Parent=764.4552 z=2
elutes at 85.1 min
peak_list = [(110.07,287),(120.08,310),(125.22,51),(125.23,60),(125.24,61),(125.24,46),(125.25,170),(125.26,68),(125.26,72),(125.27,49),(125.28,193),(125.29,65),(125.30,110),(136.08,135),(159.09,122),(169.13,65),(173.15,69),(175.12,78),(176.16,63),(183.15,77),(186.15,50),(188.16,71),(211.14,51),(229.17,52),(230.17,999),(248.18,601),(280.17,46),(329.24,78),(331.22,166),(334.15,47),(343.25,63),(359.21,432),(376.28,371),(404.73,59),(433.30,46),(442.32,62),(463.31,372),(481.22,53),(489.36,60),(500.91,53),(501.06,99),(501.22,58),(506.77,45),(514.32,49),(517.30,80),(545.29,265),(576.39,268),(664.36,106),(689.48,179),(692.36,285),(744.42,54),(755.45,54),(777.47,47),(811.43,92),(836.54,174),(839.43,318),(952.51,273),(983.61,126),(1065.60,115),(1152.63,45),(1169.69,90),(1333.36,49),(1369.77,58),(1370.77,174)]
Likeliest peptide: [TMT6plex]-EWFFLISK[TMT6plex] (prob. 85%); [TMT6plex]-EWFFLLSK[TMT6plex] (prob. 10%)
I/L variants: identical fragment masses.
Mods: a TMT 6/10/11-plex tag on the N-terminus and a TMT 6/10/11-plex tag on K8
Molecular formula: C71[13C]8H116N12[15N]2O16
Monoisotopic mass: 1526.8903 Da
Share of listed intensity explained: 59%
Backbone bonds with an ion: 7 of 7
Observed mass: 1526.896 Da
Residues the ladder does not order: none
Fragment annotation for the leading candidate: cleaved tag 230.17; b1 359.21; y2 463.31; y1 376.28; b4 839.43; immonium F 120.08; b3 692.36; b5 952.51; y3 576.39; b2 545.29; y4 689.48; y5 836.54; a1 331.22; y6 983.61; immonium W 159.09; b6 1065.60; a3 664.36; a4 811.43; y7 1169.69; a2 517.30; p-H2O^2+ 755.45; int(WFF) 481.22; int(WF) 334.15; b7 1152.63

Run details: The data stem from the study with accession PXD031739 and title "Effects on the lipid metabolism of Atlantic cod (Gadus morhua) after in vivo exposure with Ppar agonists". The specimen is from Gadus morhua. Experimental condition: material: liver. Enzyme used for proteolysis: trypsin. Instrument: Q Exactive, HCD.